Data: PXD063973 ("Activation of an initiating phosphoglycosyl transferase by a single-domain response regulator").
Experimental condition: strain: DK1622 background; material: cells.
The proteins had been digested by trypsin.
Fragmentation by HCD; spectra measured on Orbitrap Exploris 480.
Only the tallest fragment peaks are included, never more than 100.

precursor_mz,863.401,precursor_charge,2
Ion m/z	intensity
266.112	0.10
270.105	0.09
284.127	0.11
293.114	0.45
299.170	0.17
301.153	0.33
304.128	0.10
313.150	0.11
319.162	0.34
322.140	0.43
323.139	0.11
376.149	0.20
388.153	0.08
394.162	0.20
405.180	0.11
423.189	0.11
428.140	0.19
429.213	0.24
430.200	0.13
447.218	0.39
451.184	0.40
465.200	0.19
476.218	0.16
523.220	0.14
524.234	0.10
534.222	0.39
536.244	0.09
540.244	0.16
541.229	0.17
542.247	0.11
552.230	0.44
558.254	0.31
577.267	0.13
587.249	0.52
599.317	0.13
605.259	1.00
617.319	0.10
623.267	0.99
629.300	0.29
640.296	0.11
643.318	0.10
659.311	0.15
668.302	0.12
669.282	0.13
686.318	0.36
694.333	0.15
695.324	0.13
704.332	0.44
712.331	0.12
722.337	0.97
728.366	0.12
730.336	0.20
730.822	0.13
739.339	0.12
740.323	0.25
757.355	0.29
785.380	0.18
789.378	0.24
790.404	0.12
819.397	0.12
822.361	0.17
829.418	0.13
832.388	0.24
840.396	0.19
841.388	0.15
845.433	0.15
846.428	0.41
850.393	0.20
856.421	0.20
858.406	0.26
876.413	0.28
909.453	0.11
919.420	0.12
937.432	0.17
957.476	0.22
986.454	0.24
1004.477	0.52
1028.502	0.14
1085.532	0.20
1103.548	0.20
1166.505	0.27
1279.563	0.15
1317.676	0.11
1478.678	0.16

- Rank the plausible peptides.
  SAYETAVQSGDGLQATGA, secure, 99%

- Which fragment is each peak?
  - b6-H2O, 605.259
- b6, 623.267
- b7, 722.337
- y11, 1004.477
- internal-YE, 293.114
- b7-H2O, 704.332
- b5, 552.230
- b3, 322.140
- b4, 451.184
- b5-H2O, 534.222
- y5, 447.218
- y4, 319.162
- y4-H2O, 301.153
- y10, 876.413
- b12, 1166.505
- y10-H2O, 858.406
- y9, 789.378
- y5-H2O, 429.213
- y11-H2O, 986.454
- b8-H2O, 832.388
- internal-YET-H2O, 376.149
- y12-H2O, 1085.532
- internal-YET, 394.162
- b8, 850.393
- y12, 1103.548
- internal-AYET, 465.200
- internal-AVQ, 299.170
- b9, 937.432
- b15, 1478.678
- b13, 1279.563
- y5-NH3, 430.200
- y7-H2O, 599.317
- b9-H2O, 919.420
- a4, 423.189
- y7, 617.319
- a5, 524.234
- b3-H2O, 304.128

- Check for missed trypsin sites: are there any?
  No, none.